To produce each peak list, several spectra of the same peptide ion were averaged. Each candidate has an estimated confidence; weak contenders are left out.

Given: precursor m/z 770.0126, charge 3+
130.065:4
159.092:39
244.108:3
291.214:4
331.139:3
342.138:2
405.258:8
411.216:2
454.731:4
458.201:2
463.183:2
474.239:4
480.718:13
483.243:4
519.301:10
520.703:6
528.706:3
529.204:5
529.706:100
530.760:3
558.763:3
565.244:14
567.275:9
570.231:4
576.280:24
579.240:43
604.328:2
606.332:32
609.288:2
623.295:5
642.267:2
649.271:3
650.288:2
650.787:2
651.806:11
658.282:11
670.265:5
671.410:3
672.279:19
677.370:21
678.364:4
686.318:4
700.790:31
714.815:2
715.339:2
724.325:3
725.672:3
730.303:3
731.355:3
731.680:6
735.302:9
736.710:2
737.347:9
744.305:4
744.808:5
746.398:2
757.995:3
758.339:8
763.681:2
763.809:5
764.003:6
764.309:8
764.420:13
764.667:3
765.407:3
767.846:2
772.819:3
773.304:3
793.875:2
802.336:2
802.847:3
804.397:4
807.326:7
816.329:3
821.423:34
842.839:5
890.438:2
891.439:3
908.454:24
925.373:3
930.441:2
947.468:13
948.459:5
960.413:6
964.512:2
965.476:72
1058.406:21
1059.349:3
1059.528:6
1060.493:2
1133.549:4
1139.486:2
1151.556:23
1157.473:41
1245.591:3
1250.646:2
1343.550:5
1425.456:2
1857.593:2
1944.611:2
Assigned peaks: 529.706: b7++; 965.476: y9+; 579.240: b8++; 1157.473: b8+; 159.092: immonium W; 821.423: y7+; 606.332: y4+; 700.790: b10++; 576.280: y10++; 908.454: y8+; 1151.556: y10+; 677.370: y5+; 1058.406: b7+; 672.279: b9++; 480.718: b7-H3PO4++; 947.468: y9-H2O+; 651.806: b10-H3PO4++; 519.301: y3+; 735.302: b11-H2O++; 567.275: y10-H2O++; 737.347: prec-H3PO4+++; 764.309: b12-H2O++ iso1; 405.258: y2+; 807.326: b13-H2O++; 764.003: prec-H2O+++; 520.703: b7-H2O++; 948.459: y9-H2O+ iso1; 763.809: b12-H2O++; 670.265: b4+; 842.839: b14-H2O++; 623.295: b9-H3PO4++; 1343.550: b9+; 744.808: b11++ iso1; 744.305: b11++; 483.243: y9++; 291.214: y1+; 454.731: y8++; 678.364: y5+ iso1; 570.231: b8-H2O++; 1133.549: y10-H2O+; 474.239: y9-H2O++; 804.397: y7-NH3+; 816.329: b13++; 772.819: b12++; 925.373: b6-H2O+; 331.139: internal WGS; 244.108: internal WG; 458.201: internal DVWG; 642.267: a4+; 463.183: b6-H2O++; 890.438: y8-H2O+; 746.398: y6-H2O+; 411.216: y7++
Possible identities:
- (+144.10)-RSS(+79.97)DSWDVWGSGSASNNK(+144.10), probability 45%
- (+144.10)-RS(+79.97)SDSWDVWGSGSASNNK(+144.10), probability 40%
- (+144.10)-RSSDS(+79.97)WDVWGSGSASNNK(+144.10), probability 10%

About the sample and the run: Organism: Mus musculus. MS2 fragmentation method: HCD.